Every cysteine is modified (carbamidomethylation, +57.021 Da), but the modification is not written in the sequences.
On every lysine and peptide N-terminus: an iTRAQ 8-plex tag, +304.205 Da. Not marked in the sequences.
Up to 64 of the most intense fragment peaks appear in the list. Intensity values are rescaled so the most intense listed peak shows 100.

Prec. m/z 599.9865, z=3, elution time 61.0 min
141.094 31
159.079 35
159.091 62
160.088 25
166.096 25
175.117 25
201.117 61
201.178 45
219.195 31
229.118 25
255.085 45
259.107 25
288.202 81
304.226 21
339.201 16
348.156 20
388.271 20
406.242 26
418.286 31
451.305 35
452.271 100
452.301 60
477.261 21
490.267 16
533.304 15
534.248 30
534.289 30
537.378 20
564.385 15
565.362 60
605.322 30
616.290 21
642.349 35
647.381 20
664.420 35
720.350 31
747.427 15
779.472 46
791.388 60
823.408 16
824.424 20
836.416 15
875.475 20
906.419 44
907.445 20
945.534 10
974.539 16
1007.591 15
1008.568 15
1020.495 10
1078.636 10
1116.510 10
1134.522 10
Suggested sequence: FLVDIDAWMDLR (near certain, 99%)
Modified residues: only the fixed ones
Precursor mass error: -3.4 ppm
Explained intensity: 29%
Backbone bonds with an ion: 8 of 11
Species: Arachis hypogaea
Precursor neutral mass: 1796.938 Da
Order not shown by the fragments: F1-L2, W8-D10
Interpreted peaks: {"Imm-W": 159.091, "y1": 175.117, "y2": 288.202, "a2": 537.378, "b2": 565.362, "y5": 720.350, "b4": 779.472, "y6": 791.388, "y7": 906.419, "b6": 1007.591, "y9-H2O": 1116.510, "y9": 1134.522}

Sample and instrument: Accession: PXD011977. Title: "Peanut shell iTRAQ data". Biological source: Arachis hypogaea. Conditions of this sample: run type: fraction series; material: shell; extract: high-pH reversed-phase peptide fraction; itraq channels: mixed treatment conditions. The enzyme used for digestion was trypsin. Instrument | TripleTOF 5600.